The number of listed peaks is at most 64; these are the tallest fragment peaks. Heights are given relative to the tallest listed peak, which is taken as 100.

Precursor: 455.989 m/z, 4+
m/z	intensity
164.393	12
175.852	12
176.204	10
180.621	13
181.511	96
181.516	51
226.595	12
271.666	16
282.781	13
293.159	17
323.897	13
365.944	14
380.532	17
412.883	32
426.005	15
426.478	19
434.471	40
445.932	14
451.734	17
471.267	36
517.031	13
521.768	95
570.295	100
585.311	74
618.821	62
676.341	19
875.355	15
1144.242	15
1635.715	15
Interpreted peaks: 293.159: b5^2, 380.532: y9^3, 412.883: y10^3, 451.734: precursor-NH3^4, 471.267: b4, 521.768: y8^2, 570.295: y9^2, 585.311: b5, 618.821: y10^2
Top hit: VRSQNPPPEEREVQR
Est. probability: 0.90
Calculated monoisotopic mass: 1819.9289 Da
Matched intensity: 51%
Cleavages seen: 4 of 14
Source protein: non-specific serine/threonine protein kinase (CHLRE_10g443300v5, Q6UPR1)
Position in protein: 767-781

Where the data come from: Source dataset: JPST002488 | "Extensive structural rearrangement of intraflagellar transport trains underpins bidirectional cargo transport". This one is from Chlamydomonas reinhardtii. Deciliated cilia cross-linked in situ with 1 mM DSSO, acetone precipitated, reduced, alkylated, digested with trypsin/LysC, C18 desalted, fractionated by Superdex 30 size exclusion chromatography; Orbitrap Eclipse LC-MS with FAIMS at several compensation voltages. Conditions of this sample: strain: CC-4422 (dhc1b-3, mt+); genotype: dhc1b-3 temperature-sensitive dynein-2 heavy chain mutant; material: cilia; treatment: 34 °C for 10 hours, in situ DSSO cross-linking; medium: Tris-acetate-phosphate (TAP); extract: DSSO cross-linked peptides, size exclusion chromatography fraction; fraction: SEC B12. Enzyme used for proteolysis: trypsin. The experiment used Orbitrap Eclipse as its mass spectrometer.